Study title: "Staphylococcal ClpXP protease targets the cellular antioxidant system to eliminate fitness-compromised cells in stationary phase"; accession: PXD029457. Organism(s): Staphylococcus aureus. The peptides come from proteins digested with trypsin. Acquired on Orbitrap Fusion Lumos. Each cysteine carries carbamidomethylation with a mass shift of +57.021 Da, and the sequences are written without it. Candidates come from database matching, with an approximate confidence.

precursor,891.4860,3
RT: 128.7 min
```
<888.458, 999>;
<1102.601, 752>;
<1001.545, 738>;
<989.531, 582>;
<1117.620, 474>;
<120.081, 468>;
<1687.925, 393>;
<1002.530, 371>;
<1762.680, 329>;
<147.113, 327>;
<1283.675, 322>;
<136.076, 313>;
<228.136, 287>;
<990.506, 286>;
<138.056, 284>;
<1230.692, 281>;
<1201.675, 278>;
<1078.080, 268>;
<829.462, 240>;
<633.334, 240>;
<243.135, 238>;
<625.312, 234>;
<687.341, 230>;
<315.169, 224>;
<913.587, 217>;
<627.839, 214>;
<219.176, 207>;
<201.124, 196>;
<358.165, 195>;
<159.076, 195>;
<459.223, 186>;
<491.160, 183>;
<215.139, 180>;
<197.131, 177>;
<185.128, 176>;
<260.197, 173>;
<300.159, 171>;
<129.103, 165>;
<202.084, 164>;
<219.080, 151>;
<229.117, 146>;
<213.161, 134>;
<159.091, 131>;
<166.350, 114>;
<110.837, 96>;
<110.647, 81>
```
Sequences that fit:
1) KAM[Oxidation]LEDLAILTGAQVITDDLGLDLK [very likely]
Chemical formula: C117H202N28O40S; Monoisotopic mass: 2671.4354 Da; Mass error: +0.3 ppm; Matched intensity: 36%; Cleavages seen: 7 of 24; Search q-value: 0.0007
Ion assignments:
y1-H2O: 129.103
y1: 147.113
y2: 260.197
internal-DLA: 300.159
internal-LED: 358.165
b12-H2O++: 627.839
b8: 888.458
y9: 989.531
b9: 1001.545
y10: 1102.601
y11: 1201.675